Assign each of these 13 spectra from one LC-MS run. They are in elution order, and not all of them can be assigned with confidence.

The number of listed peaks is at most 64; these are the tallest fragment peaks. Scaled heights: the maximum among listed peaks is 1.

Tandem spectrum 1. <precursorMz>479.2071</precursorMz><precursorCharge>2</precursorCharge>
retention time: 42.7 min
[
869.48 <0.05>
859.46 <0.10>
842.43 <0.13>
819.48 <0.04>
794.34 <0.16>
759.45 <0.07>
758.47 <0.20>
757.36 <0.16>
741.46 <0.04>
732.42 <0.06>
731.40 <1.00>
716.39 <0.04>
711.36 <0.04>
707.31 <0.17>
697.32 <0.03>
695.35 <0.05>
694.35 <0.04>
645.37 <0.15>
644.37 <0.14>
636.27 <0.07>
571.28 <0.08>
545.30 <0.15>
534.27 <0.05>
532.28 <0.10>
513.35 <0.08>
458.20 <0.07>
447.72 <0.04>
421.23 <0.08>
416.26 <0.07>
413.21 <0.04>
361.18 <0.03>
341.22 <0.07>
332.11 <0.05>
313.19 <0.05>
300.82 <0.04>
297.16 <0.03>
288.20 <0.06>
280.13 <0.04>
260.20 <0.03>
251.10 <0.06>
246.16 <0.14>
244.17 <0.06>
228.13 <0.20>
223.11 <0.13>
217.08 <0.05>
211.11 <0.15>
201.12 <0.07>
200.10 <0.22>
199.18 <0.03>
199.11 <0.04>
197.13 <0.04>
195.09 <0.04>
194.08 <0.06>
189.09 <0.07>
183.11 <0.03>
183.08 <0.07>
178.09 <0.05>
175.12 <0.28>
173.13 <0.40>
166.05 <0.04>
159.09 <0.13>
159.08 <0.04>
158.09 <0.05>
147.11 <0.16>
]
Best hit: YSAGW[Dioxidation]DAR (very likely)
Precursor mass error: +0.9 ppm; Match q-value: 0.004; Precursor neutral mass: 956.400 Da; Residues the ladder does not order: G4-W5
Fragment matches: y1-NH3 at 158.09, W immonium at 159.09, y1 at 175.12, a2 at 223.11, y2 at 246.16, b2 at 251.10, y3 at 361.18, y5 at 636.27, y6 at 707.31, y7 at 794.34

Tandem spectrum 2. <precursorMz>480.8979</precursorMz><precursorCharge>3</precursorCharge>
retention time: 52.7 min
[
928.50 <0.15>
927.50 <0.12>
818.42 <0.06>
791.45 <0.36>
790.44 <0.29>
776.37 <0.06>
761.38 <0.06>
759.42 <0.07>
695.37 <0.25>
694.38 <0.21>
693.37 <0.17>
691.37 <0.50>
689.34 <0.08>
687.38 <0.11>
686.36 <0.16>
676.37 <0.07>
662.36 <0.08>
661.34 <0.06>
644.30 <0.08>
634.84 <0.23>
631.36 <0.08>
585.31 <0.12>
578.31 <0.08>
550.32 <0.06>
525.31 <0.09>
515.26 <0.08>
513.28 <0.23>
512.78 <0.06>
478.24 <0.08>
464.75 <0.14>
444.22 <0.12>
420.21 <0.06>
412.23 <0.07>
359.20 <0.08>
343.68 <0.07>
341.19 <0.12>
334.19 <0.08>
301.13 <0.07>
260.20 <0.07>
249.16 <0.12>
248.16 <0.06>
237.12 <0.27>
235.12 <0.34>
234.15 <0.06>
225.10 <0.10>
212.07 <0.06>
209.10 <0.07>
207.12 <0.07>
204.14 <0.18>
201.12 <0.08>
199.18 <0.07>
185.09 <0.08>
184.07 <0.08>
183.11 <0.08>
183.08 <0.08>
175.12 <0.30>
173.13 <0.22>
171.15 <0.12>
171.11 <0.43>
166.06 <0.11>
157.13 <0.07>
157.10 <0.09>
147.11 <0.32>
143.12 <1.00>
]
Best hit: NNSHYYHLAHGK (likely)
Precursor neutral mass: 1439.672 Da
Fragment matches: y1 at 147.11, y2 at 204.14, b2-NH3 at 212.07, y3 at 341.19, y4 at 412.23, y5 at 525.31

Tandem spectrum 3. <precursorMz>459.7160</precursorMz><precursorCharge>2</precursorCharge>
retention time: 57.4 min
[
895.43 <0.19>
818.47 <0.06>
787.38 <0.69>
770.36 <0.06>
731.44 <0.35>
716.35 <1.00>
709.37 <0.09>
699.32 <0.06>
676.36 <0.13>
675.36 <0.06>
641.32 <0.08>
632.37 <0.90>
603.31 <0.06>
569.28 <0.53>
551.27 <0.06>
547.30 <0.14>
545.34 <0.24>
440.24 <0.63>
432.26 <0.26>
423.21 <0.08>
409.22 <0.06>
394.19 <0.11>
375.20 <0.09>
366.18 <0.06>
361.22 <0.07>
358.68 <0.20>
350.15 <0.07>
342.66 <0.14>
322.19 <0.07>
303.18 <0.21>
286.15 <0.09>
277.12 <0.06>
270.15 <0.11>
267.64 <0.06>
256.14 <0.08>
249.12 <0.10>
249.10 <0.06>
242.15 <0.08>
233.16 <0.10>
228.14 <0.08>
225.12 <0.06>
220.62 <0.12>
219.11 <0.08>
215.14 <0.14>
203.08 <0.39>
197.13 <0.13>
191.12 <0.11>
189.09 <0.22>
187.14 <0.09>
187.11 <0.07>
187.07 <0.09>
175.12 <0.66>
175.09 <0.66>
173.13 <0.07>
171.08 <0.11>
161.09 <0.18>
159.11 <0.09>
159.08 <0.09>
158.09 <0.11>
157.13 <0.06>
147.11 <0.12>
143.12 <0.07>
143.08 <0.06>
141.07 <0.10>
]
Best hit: MAFEHQR (near certain)
Precursor mass error: -0.4 ppm; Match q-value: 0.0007; Species: Rattus norvegicus; Precursor neutral mass: 917.417 Da; Residues the ladder does not order: none
Fragment matches: y1-NH3 at 158.09, a2 at 175.09, y1 at 175.12, internal AF-CO at 191.12, b2 at 203.08, internal AF at 219.11, internal FE-CO at 249.12, internal FE at 277.12, y2-NH3 at 286.15, y2 at 303.18, b3 at 350.15, y5(2+) at 358.68, y6(2+) at 394.19, y3-NH3 at 423.21, y3 at 440.24, y4-H2O at 551.27, y4 at 569.28, y5-NH3 at 699.32, y5 at 716.35, y6-NH3 at 770.36, y6 at 787.38

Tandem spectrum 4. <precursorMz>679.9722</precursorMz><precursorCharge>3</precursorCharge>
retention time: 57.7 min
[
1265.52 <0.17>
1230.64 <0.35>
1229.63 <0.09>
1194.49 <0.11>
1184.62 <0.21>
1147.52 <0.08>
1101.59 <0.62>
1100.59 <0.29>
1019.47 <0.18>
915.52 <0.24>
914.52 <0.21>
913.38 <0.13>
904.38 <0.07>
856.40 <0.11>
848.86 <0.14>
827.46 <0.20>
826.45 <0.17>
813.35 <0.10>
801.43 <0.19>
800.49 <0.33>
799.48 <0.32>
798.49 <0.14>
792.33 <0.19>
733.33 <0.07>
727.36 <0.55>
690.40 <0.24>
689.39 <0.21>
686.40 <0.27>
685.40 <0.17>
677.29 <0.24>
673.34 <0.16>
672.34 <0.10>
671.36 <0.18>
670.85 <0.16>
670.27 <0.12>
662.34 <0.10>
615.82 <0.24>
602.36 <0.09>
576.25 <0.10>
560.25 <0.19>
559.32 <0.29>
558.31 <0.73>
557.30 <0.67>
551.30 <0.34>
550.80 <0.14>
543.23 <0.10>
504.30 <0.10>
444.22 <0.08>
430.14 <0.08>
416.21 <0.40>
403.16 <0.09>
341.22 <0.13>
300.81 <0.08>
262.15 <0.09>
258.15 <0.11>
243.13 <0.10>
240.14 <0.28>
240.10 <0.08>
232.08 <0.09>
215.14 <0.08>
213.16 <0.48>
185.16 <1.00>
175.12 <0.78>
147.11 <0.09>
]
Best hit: VLEAC[Carbamidomethyl]SIAC[Carbamidomethyl]NKN[Deamidated]TC[Carbamidomethyl]PGDK (very likely)
Precursor mass error: -0.9 ppm; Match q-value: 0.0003; Species: Rattus norvegicus; Precursor neutral mass: 2036.895 Da; Residues the ladder does not order: V1-L2, S6-I7, C9-K11, P15-D17
Fragment matches: y1 at 147.11, a2 at 185.16, b2 at 213.16, y4 at 416.21, internal C[Carbamidomethyl]PGD at 430.14, y5 at 576.25, y6 at 677.29, y13(2+) at 733.33, y7 at 792.33, y14(2+) at 813.35, y15(2+) at 848.86, y16-H2O(2+) at 904.38, y16(2+) at 913.38, y10 at 1194.49, y11 at 1265.52

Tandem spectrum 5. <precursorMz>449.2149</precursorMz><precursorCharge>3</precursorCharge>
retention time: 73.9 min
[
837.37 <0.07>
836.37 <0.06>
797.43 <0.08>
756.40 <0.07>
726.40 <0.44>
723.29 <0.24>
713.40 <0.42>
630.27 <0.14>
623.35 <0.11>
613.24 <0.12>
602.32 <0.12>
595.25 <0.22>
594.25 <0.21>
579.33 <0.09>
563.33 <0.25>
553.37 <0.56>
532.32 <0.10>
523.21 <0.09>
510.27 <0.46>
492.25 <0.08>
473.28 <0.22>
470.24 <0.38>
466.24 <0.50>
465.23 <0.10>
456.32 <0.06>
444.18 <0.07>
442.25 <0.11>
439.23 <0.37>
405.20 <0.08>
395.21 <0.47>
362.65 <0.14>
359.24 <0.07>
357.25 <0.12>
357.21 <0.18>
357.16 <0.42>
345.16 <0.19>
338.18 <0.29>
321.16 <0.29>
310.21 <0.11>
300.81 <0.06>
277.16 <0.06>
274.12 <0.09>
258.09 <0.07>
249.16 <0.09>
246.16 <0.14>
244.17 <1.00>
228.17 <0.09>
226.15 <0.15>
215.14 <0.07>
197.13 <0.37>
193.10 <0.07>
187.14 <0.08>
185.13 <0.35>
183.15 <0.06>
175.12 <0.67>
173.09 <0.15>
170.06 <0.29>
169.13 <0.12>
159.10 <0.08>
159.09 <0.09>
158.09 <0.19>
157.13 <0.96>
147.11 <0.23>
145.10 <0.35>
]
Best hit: VKLEAEIATYR with an iron(III) ion in place of three protons (+52.911 Da) (unlocalised) (very likely)
Species: Rattus norvegicus; Precursor neutral mass: 1344.623 Da
Fragment matches: y1-NH3 at 158.09, y1 at 175.12, b2 at 228.17, y2-NH3 at 321.16, y2 at 338.18, y3 at 439.23, y4-H2O at 492.25, y4 at 510.27, b4 at 523.21, b5 at 594.25, y5 at 623.35, b6 at 723.29, b7 at 836.37

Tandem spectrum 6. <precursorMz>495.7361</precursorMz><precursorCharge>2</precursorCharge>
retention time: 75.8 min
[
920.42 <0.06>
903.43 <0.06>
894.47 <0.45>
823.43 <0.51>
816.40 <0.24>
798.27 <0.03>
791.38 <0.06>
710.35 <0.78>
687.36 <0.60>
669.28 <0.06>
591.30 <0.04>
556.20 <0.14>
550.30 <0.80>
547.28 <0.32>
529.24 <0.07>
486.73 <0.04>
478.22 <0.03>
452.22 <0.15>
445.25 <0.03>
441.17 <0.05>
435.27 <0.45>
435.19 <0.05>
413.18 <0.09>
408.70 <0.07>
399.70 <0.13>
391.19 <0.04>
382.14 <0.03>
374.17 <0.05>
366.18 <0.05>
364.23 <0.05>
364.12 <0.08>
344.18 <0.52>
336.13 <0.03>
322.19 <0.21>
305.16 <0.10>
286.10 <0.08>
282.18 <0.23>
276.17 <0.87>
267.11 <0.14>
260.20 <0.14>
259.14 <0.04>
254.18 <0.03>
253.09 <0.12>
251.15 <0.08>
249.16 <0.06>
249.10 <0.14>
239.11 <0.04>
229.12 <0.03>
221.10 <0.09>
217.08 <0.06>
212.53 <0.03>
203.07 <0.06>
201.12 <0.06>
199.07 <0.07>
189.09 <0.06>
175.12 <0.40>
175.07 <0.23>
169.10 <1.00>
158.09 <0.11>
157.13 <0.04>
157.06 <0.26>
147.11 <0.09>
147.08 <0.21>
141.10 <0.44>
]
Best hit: SSEHDIFR (near certain)
Precursor mass error: +1.0 ppm; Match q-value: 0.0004; Species: Rattus norvegicus; Precursor neutral mass: 989.458 Da; Residues the ladder does not order: none
Fragment matches: a2 at 147.08, b2-H2O at 157.06, y1-NH3 at 158.09, b2 at 175.07, y1 at 175.12, internal SE-CO at 189.09, internal SE-H2O at 199.07, internal DI-CO at 201.12, internal SE at 217.08, internal DI at 229.12, internal EH-CO at 239.11, internal EH-H2O at 249.10, internal HD at 253.09, internal EH at 267.11, b3-H2O at 286.10, y2-NH3 at 305.16, y2 at 322.19, y5(2+) at 344.18, internal EHD-H2O at 364.12, internal HDI at 366.18, internal EHD at 382.14, y6-H2O(2+) at 399.70, y6(2+) at 408.70, a4 at 413.18, y3 at 435.27, b4 at 441.17, y7(2+) at 452.22, precursor-H2O(2+) at 486.73, y4 at 550.30, b5 at 556.20, b6 at 669.28, y5 at 687.36, y6 at 816.40, y7 at 903.43

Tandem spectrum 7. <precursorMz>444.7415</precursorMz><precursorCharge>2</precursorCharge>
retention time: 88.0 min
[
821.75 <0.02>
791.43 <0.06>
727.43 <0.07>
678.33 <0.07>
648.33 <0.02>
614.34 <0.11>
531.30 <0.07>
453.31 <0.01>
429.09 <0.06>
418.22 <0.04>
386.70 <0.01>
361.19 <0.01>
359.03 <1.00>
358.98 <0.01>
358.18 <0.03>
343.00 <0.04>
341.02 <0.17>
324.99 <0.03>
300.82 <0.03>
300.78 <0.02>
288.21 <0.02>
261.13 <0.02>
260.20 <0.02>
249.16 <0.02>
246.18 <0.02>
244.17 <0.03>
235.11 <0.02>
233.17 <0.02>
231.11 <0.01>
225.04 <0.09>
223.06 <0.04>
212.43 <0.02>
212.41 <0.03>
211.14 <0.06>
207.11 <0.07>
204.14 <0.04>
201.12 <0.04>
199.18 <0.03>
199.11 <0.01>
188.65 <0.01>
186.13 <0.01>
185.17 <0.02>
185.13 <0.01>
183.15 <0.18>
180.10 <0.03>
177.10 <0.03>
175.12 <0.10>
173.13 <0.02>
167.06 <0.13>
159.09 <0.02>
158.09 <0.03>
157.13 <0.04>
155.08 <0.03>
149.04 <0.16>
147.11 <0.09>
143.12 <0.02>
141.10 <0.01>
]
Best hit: PLM[Oxidation]LGWR (near certain)
Precursor mass error: -0.3 ppm; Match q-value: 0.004; Species: Rattus norvegicus; Precursor neutral mass: 887.468 Da; Residues the ladder does not order: G5-W6
Fragment matches: y1-NH3 at 158.09, W immonium at 159.09, y1 at 175.12, a2 at 183.15, b2 at 211.14, b3 at 358.18, y3 at 418.22, y4 at 531.30, y5-CH4SO at 614.34, y5 at 678.33, y6-CH4SO at 727.43, y6 at 791.43

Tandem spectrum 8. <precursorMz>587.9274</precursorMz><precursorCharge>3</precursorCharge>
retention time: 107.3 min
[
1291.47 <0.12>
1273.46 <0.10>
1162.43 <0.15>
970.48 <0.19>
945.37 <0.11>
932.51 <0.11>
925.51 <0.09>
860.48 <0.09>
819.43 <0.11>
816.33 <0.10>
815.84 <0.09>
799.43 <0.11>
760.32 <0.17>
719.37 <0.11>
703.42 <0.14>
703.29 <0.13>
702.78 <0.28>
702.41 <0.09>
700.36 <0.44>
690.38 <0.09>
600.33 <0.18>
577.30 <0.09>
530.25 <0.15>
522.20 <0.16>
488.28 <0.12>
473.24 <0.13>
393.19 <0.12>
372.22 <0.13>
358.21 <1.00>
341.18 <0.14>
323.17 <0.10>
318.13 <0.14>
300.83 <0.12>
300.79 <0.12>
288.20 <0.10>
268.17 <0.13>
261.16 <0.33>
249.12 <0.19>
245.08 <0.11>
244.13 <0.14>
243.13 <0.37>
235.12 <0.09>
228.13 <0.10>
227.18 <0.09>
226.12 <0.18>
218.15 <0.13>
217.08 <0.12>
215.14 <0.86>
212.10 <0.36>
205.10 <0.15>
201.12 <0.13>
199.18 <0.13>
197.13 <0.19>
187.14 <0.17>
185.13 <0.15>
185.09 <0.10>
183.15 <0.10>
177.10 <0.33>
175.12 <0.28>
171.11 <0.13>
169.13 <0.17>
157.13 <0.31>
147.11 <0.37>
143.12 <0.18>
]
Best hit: IEFEGQSVDFVDPNK, carrying a calcium ion in place of two protons (+37.947 Da) at an undetermined site (toss-up)
Precursor neutral mass: 1760.760 Da
Fragment matches: y1 at 147.11, a2 at 215.14, b2 at 243.13, y2-NH3 at 244.13, y2 at 261.16, y3-NH3 at 341.18, y3 at 358.21, y6 at 719.37, y13(2+) at 760.32, y14-H2O(2+) at 815.84, y14-NH3(2+) at 816.33

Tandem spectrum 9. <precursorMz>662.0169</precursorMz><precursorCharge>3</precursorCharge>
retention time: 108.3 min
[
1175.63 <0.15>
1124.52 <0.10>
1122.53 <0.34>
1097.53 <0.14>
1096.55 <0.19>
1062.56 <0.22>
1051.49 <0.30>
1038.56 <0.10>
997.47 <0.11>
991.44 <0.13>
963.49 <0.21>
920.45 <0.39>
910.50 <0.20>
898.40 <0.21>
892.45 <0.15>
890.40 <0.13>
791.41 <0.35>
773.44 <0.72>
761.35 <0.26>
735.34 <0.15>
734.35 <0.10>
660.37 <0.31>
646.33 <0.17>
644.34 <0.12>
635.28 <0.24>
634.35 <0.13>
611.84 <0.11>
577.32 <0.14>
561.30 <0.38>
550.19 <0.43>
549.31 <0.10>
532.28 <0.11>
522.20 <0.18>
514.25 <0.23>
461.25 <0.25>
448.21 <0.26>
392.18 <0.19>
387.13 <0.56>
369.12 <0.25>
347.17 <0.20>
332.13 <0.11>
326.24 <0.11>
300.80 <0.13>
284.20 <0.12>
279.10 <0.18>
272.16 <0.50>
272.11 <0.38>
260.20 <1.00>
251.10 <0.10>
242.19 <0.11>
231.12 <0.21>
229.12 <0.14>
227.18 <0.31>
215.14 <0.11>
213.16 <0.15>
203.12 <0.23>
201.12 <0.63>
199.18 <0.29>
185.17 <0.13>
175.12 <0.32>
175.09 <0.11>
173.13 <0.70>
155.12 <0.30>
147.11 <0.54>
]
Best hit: C[Pyro-carbamidomethyl]KDYIVALQHPVTTDIK (toss-up)
Precursor neutral mass: 1983.029 Da
Fragment matches: y1 at 147.11, y2-H2O at 242.19, y2 at 260.20, b2 at 272.11, internal IVA at 284.20, b3-H2O at 369.12, b3 at 387.13, internal DYI at 392.18, internal PVTTD at 514.25, a4 at 522.20, b4 at 550.19, y5 at 577.32, y11(2+) at 611.84, y7 at 773.44, y8 at 910.50, y9 at 1038.56

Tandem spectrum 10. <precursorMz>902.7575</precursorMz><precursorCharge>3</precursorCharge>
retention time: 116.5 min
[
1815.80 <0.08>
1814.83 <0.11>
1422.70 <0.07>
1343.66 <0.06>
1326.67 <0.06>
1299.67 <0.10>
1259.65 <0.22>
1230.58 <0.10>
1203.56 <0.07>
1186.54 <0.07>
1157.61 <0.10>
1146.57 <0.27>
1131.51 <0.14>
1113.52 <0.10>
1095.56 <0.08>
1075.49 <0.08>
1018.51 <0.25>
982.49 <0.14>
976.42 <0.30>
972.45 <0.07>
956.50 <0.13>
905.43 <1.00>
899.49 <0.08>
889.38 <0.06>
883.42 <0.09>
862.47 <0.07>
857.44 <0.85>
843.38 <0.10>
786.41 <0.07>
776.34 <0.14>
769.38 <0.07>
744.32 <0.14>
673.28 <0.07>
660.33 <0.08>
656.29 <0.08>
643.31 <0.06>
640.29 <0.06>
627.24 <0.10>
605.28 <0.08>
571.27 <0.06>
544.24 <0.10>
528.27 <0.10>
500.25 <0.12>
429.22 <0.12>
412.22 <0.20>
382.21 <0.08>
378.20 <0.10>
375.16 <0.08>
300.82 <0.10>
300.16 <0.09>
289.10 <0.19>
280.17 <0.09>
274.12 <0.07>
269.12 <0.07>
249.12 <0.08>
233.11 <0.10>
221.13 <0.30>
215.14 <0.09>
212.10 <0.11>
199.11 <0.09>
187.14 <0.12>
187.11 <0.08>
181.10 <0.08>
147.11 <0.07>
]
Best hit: TFPTVNPSTGEVIC[Carbamidomethyl]QVAEGNKEDVD (very likely)
Precursor mass error: +0.6 ppm; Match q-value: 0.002; Species: Rattus norvegicus; Precursor neutral mass: 2705.251 Da; Residues the ladder does not order: T1-F2, P3-N6, P7-V12, A17-E18, G19-N20, K21-D23, V24-D25
Fragment matches: a2 at 221.13, y2 at 233.11, b2 at 249.12, internal PTVN at 412.22, b4-H2O at 429.22, internal PSTGEV at 571.27, y5 at 605.28, b6-NH3 at 643.31, b6 at 660.33, y12-H2O(2+) at 673.28, y7 at 776.34, y9 at 976.42, y10 at 1075.49, b11-H2O at 1113.52, y11-NH3 at 1186.54, y11 at 1203.56, b12 at 1230.58, b13-NH3 at 1326.67, b13 at 1343.66

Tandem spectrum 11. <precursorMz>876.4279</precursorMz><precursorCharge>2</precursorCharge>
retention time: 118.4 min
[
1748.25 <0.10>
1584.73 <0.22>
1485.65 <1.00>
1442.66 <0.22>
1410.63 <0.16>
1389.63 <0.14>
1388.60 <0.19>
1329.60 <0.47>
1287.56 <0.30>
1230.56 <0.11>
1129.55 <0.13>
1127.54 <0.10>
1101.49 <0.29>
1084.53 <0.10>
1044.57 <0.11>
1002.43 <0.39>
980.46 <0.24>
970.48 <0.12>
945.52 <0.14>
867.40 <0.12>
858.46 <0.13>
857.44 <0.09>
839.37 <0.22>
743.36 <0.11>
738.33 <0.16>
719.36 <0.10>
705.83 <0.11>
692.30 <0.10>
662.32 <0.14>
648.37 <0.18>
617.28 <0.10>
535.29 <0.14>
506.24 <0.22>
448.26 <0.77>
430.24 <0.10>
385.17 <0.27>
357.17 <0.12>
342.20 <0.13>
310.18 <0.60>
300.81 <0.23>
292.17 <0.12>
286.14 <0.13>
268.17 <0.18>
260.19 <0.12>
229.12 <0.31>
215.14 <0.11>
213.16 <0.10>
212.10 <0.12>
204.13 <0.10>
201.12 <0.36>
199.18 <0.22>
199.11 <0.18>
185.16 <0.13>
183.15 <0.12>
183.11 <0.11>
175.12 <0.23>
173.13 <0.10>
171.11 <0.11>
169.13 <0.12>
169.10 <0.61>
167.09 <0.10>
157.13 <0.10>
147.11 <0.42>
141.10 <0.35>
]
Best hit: DLISH[Carbamidomethyl]DELFSDIYK (likely)
Precursor neutral mass: 1750.841 Da
Fragment matches: y1 at 147.11, a2 at 201.12, b2 at 229.12, y2-H2O at 292.17, y2 at 310.18, b3 at 342.20, y10(2+) at 662.32, y11(2+) at 705.83, b6 at 738.33, b7 at 867.40, b8 at 980.46, b9 at 1127.54, y9 at 1129.55, b11 at 1329.60, y11 at 1410.63, b12 at 1442.66

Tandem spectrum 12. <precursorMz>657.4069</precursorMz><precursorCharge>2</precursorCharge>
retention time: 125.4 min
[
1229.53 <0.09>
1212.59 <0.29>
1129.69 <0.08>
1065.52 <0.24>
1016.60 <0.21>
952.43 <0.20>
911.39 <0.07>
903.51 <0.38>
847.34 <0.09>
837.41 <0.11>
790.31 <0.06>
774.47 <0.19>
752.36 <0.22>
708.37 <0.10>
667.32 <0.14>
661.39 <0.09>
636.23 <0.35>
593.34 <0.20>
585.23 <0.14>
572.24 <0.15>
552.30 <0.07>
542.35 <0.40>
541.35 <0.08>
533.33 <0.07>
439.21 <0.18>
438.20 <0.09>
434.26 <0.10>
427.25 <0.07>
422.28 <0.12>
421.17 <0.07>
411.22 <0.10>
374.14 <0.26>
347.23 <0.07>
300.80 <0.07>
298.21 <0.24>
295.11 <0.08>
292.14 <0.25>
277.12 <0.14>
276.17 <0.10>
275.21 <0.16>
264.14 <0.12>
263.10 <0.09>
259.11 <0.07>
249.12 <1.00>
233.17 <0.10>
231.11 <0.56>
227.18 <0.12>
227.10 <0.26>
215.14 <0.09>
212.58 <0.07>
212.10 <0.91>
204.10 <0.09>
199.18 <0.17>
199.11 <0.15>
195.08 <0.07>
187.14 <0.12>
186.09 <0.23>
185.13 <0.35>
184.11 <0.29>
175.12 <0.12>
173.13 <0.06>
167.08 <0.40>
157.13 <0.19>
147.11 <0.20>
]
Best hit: LALIQ[Deamidated]LQVSSIK (near certain)
Precursor mass error: +2.0 ppm; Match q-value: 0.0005; Species: Rattus norvegicus; Precursor neutral mass: 1312.799 Da; Residues the ladder does not order: L1-A2, S10-I11
Fragment matches: y1 at 147.11, a2 at 157.13, b2 at 185.13, b3 at 298.21, y3 at 347.23, y4 at 434.26, y5 at 533.33, y6 at 661.39, y7 at 774.47, y8 at 903.51, y9 at 1016.60, y10 at 1129.69

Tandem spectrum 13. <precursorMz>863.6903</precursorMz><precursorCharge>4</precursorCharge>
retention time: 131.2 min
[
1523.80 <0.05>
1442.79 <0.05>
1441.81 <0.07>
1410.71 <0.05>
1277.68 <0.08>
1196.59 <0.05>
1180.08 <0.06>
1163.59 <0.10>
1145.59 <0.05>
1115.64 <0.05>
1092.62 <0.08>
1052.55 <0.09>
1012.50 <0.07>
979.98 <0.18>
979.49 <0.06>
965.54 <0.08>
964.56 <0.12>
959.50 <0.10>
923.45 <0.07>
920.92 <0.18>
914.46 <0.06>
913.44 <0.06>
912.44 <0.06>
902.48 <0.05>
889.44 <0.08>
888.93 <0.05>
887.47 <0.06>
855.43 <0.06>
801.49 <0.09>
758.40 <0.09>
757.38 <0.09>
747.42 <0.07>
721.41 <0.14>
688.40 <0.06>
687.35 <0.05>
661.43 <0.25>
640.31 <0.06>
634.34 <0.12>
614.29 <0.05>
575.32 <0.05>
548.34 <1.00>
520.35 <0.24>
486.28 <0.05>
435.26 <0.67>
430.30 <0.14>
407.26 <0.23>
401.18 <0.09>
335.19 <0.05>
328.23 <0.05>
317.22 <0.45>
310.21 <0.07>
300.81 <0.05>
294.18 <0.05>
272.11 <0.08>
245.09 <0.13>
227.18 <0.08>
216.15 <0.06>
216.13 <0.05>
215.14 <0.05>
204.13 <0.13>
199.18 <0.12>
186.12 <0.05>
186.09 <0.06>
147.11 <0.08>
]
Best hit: GTMLGK[Carbamidomethyl]IEFEGQSVDFVDPNKQNLIAEVSTK (long shot)
Precursor neutral mass: 3450.732 Da
Fragment matches: y1 at 147.11, b3-H2O at 272.11, y3 at 335.19, y6 at 634.34, y13(2+) at 721.41, y7 at 747.42, b8 at 887.47, y17(2+) at 959.50, y19(2+) at 1052.55, b10 at 1163.59, y13 at 1441.81

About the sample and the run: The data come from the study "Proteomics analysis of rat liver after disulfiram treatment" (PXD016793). Species of origin: Rattus norvegicus. Protease for the digest: trypsin. Instrument used: Q Exactive. Fragmentation used: HCD.